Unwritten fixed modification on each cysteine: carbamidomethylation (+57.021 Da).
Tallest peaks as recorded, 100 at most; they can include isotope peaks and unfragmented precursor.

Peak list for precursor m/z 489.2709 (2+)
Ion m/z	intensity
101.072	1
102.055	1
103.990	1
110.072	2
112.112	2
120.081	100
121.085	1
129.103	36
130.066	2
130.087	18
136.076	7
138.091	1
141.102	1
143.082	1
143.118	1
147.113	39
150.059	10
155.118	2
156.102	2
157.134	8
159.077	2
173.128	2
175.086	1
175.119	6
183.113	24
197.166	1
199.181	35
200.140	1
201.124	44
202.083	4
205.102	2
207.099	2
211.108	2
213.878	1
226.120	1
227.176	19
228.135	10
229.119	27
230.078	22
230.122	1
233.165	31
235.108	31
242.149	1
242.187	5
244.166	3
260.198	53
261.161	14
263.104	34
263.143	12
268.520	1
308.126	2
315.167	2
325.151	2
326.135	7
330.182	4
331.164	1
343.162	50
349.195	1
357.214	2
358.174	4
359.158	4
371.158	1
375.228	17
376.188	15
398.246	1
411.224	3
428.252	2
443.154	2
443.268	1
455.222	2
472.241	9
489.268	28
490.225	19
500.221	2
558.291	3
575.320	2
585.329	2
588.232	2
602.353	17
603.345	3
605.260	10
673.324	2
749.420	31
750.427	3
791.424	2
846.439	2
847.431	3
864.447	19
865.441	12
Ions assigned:
147.113: y1+ +K
260.198: y2+ +L
375.228: y3+ +D
602.353: y5+ +LN
749.420: y6+ +F
864.447: y7+ +D
229.119: b2+ +ID
376.188: b3+ +F
129.103: y1-H2O+
130.087: y1-NH3+
242.187: y2-H2O+
357.214: y3-H2O+
472.241: y4-NH3+
585.329: y5-NH3+
846.439: y7-H2O+
211.108: b2-H2O+
358.174: b3-H2O+
201.124: a2+
489.268: precursor++
200.140: int(LN-CO)
202.083: int(ND-CO)
228.135: int(LN)
230.078: int(ND)
233.165: int(FL-CO)
235.108: int(DF-CO)
261.161: int(FL)
263.104: int(DF)
343.162: int(LND)
120.081: imm F
121.085: imm F M+1
230.122: b2+ M+1
750.427: y6+ M+1
Candidate: IDFLNDLK (confidence 0.99)
Mods: none
Bond coverage: 6 of 7
Protein: ATPase, AAA family (TPHV1_10103, A0A0B7GTY6)
Location: 218-225
Neutral mass: 976.527 Da
Order taken from the database: L4-N5

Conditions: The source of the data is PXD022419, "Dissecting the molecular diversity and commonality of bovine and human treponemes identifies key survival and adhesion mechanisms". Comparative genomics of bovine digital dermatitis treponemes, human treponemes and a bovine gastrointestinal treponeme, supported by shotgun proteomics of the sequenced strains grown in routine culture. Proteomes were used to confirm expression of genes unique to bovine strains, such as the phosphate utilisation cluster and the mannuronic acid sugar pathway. The sample: material: cell pellet. The peptides come from proteins digested with trypsin. The spectra were recorded on Q Exactive.